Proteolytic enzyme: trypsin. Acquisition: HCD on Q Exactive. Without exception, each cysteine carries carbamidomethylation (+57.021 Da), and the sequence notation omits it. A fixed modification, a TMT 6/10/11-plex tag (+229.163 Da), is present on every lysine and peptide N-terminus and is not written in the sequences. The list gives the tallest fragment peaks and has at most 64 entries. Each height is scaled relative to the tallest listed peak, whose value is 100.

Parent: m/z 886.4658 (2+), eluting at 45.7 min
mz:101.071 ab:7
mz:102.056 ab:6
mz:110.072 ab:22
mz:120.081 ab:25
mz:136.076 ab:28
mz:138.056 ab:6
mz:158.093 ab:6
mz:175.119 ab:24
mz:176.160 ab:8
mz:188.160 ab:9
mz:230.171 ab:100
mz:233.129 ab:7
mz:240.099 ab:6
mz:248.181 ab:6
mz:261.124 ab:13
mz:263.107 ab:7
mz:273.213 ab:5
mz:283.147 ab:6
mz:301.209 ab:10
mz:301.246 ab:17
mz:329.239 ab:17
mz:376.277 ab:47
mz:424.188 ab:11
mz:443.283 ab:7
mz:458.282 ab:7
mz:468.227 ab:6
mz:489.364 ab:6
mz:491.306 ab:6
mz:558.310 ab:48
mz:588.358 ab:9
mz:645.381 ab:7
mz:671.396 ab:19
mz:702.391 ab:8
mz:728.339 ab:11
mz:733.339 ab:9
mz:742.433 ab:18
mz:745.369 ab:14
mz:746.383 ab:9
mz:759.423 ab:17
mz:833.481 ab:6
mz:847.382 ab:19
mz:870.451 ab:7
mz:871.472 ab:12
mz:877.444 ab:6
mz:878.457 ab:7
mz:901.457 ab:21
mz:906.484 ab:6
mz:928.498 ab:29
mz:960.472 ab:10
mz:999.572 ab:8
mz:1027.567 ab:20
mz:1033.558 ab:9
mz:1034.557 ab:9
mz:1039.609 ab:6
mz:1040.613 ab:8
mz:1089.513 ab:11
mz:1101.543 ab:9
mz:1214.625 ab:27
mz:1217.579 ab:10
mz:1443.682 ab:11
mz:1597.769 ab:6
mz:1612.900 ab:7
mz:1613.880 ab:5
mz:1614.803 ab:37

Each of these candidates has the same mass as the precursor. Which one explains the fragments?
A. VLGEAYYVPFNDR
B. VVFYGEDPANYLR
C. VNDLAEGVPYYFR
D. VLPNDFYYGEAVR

Choice C, VNDLAEGVPYYFR.

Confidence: 99%
Peak labels: 175.119 y1, 745.369 y5, 901.457 y7, 1101.543 y9, 1214.625 y10, 329.239 b1, 443.283 b2, 558.310 b3, 671.396 b4, 742.433 b5, 871.472 b6, 928.498 b7, 1027.567 b8, 158.093 y1-17, 468.227 y3-17, 728.339 y5-17, 301.246 a1, 999.572 a8, 233.129 int PY-28, 261.124 int PY, 424.188 int PYY, 102.056 imm. E, 120.081 imm. F, 136.076 imm. Y, 230.171 intact tag